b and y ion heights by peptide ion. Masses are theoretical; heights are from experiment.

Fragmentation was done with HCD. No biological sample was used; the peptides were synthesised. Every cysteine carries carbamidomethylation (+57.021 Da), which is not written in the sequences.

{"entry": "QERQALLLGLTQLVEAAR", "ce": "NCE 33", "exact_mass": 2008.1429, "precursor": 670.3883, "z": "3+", "peaks": [[175.119, 24, "y1"], [246.156, 11, "y2"], [273.156, 1, "y5²⁺"], [307.156, 9, "b5²⁺"], [317.193, 25, "y3"], [363.698, 24, "b6²⁺"], [414.210, 3, "b3"], [420.240, 27, "b7²⁺"], [444.251, 1, "y8²⁺"], [446.236, 50, "y4"], [476.782, 11, "b8²⁺"], [505.293, 34, "b9²⁺"], [542.268, 1, "b4"], [545.304, 100, "y5"], [561.835, 6, "b10²⁺"], [612.359, 13, "b11²⁺"], [613.305, 19, "b5"], [658.388, 89, "y6"], [676.388, 4, "b12²⁺"], [726.389, 58, "b6"], [732.930, 6, "b13²⁺"], [786.447, 63, "y7"], [839.473, 82, "b7"], [887.495, 80, "y8"], [952.557, 34, "b8"], [1000.579, 13, "y9"], [1009.579, 57, "b9"], [1057.600, 51, "y10"], [1122.663, 17, "b10"], [1170.684, 12, "y11"], [1223.711, 5, "b11"], [1283.768, 1, "y12"], [1351.769, 2, "b12"]]}

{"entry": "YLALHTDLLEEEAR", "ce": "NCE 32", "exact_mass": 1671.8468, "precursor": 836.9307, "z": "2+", "peaks": [[175.119, 20, "y1"], [246.156, 13, "y2"], [277.155, 61, "b2"], [348.192, 67, "b3"], [375.199, 10, "y3"], [461.276, 5, "b4"], [504.241, 13, "y4"], [606.796, 67, "y10²⁺"], [633.284, 12, "y5"], [663.338, 18, "y11²⁺"], [698.857, 21, "y12²⁺"], [746.368, 23, "y6"], [755.399, 11, "y13²⁺"], [814.409, 9, "b7"], [859.452, 33, "y7"], [927.493, 8, "b8"], [974.479, 40, "y8"], [1075.527, 100, "y9"], [1212.585, 82, "y10"], [1325.670, 17, "y11"], [1396.707, 16, "y12"]]}

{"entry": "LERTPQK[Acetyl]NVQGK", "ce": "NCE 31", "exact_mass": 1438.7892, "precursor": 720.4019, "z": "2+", "peaks": [[147.113, 26, "y1"], [204.134, 100, "y2"], [243.134, 9, "b2"], [332.193, 60, "y3"], [399.235, 27, "b3"], [431.261, 25, "y4"], [448.253, 29, "b7²⁺"], [470.764, 2, "y8²⁺"], [500.283, 35, "b4"], [505.275, 66, "b8²⁺"], [545.304, 26, "y5"], [554.809, 55, "b9²⁺"], [599.339, 33, "y10²⁺"], [618.838, 8, "b10²⁺"], [647.349, 20, "b11²⁺"], [663.860, 4, "y11²⁺"], [715.410, 16, "y6"], [725.394, 48, "b6"], [895.500, 58, "b7"], [940.521, 30, "y8"], [1009.543, 82, "b8"], [1041.569, 13, "y9"], [1108.611, 100, "b9"], [1197.670, 4, "y10"], [1236.670, 90, "b10"], [1293.691, 28, "b11"]]}

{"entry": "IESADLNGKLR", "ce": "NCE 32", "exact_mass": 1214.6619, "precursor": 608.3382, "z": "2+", "peaks": [[175.119, 15, "y1"], [243.134, 52, "b2"], [288.203, 5, "y2"], [330.166, 9, "b3"], [350.727, 4, "y6²⁺"], [408.240, 5, "y7²⁺"], [416.298, 2, "y3"], [443.759, 6, "y8²⁺"], [473.319, 12, "y4"], [487.275, 38, "y9²⁺"], [516.230, 5, "b5"], [551.796, 26, "y10²⁺"], [587.362, 20, "y5"], [629.314, 1, "b6"], [700.446, 21, "y6"], [815.473, 27, "y7"], [928.473, 1, "b9"], [973.543, 100, "y9"], [1102.585, 20, "y10"]]}

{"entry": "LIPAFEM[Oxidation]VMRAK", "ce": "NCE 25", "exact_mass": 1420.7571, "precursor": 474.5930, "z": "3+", "peaks": [[147.113, 2, "y1"], [227.175, 10, "b2"], [374.251, 1, "y3"], [505.292, 2, "y4"], [514.257, 6, "y8²⁺"], [549.775, 5, "y9²⁺"], [598.302, 100, "y10²⁺"], [604.360, 1, "y5"], [751.395, 2, "y6"], [880.438, 1, "y7"], [1027.506, 2, "y8"]]}

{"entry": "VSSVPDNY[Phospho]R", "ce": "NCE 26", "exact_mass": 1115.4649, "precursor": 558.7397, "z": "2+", "peaks": [[175.119, 3, "y1"], [187.108, 9, "b2"], [274.140, 7, "b3"], [372.639, 29, "y5²⁺"], [373.208, 4, "b4"], [422.173, 4, "y6²⁺"], [509.206, 2, "y8²⁺"], [532.192, 4, "y3"], [647.219, 2, "y4"], [744.271, 100, "y5"], [843.340, 3, "y6"], [930.372, 10, "y7"], [1017.404, 4, "y8"]]}

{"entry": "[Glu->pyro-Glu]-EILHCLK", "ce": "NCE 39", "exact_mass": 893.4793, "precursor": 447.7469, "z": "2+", "peaks": [[147.113, 57, "y1"], [225.123, 5, "b2"], [260.197, 19, "y2"], [279.147, 73, "y4²⁺"], [335.689, 13, "y5²⁺"], [420.228, 100, "y3"], [475.266, 48, "b4"], [557.286, 68, "y4"], [635.297, 24, "b5"], [670.370, 17, "y5"]]}

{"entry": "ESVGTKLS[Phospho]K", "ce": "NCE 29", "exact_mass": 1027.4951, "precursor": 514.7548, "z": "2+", "peaks": [[147.113, 17, "y1"], [217.082, 100, "b2"], [316.150, 12, "b3"], [406.717, 11, "y7²⁺"], [450.234, 13, "y8²⁺"], [555.290, 9, "y4"], [656.338, 13, "y5"], [713.359, 98, "y6"], [812.428, 42, "y7"]]}

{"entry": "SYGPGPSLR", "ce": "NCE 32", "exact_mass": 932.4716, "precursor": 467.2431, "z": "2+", "peaks": [[175.119, 7, "y1"], [236.648, 4, "y4²⁺"], [251.103, 14, "b2"], [265.158, 2, "y5²⁺"], [288.203, 3, "y2"], [308.124, 6, "b3"], [313.685, 33, "y6²⁺"], [342.195, 8, "y7²⁺"], [375.235, 4, "y3"], [472.288, 24, "y4"], [529.309, 50, "y5"], [626.362, 37, "y6"], [683.383, 100, "y7"]]}

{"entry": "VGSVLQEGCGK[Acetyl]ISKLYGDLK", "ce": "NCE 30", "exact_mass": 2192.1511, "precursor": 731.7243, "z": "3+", "peaks": [[147.113, 12, "y1"], [157.097, 15, "b2"], [244.129, 38, "b3"], [260.197, 54, "y2"], [343.198, 12, "b4"], [375.224, 3, "y3"], [432.245, 14, "y4"], [456.282, 8, "b5"], [462.263, 3, "y8²⁺"], [584.340, 4, "b6"], [595.309, 15, "y5"], [603.858, 1, "y10²⁺"], [632.369, 8, "y11²⁺"], [708.393, 10, "y6"], [712.384, 9, "y12²⁺"], [713.383, 5, "b7"], [740.895, 59, "y13²⁺"], [805.416, 70, "y14²⁺"], [836.488, 4, "y7"], [869.446, 70, "y15²⁺"], [881.464, 1, "b16²⁺"], [923.520, 24, "y8"], [925.988, 100, "y16²⁺"], [967.488, 3, "b18²⁺"], [975.522, 13, "y17²⁺"], [1019.038, 13, "y18²⁺"], [1036.604, 13, "y9"], [1047.549, 25, "y19²⁺"], [1263.731, 6, "y11"], [1480.783, 4, "y13"], [1609.825, 3, "y14"]]}

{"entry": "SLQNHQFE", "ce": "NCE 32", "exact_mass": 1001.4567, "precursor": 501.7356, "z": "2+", "peaks": [[148.060, 100, "y1"], [201.123, 97, "b2"], [295.129, 46, "y2"], [329.182, 12, "b3"], [354.675, 6, "b6²⁺"], [401.678, 7, "y6²⁺"], [423.187, 14, "y3"], [443.225, 4, "b4"], [458.220, 12, "y7²⁺"], [560.246, 67, "y4"], [580.284, 30, "b5"], [674.289, 54, "y5"], [708.342, 62, "b6"], [802.348, 84, "y6"], [855.411, 19, "b7"], [915.432, 9, "y7"]]}

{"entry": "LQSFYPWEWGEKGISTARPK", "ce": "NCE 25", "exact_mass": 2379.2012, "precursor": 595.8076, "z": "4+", "peaks": [[147.113, 8, "y1"], [242.150, 53, "b2"], [244.166, 2, "y2"], [329.182, 9, "b3"], [330.195, 6, "y6²⁺"], [443.914, 13, "y12³⁺"], [471.304, 6, "y4"], [476.250, 4, "b4"], [479.296, 3, "y9²⁺"], [572.328, 39, "y11²⁺"], [581.306, 77, "y15³⁺"], [635.660, 48, "y16³⁺"], [639.314, 15, "b5"], [659.383, 13, "y6"], [665.367, 92, "y12²⁺"], [684.683, 5, "y17³⁺"], [713.022, 3, "b18³⁺"], [713.693, 48, "y18³⁺"], [729.889, 50, "y13²⁺"], [736.366, 12, "b6"], [756.380, 7, "y19³⁺"], [776.367, 3, "b12²⁺"], [804.878, 3, "b13²⁺"], [822.928, 19, "y14²⁺"], [829.489, 4, "y8"], [871.455, 100, "y15²⁺"], [922.446, 8, "b7"], [952.986, 26, "y16²⁺"], [1051.488, 6, "b8"]]}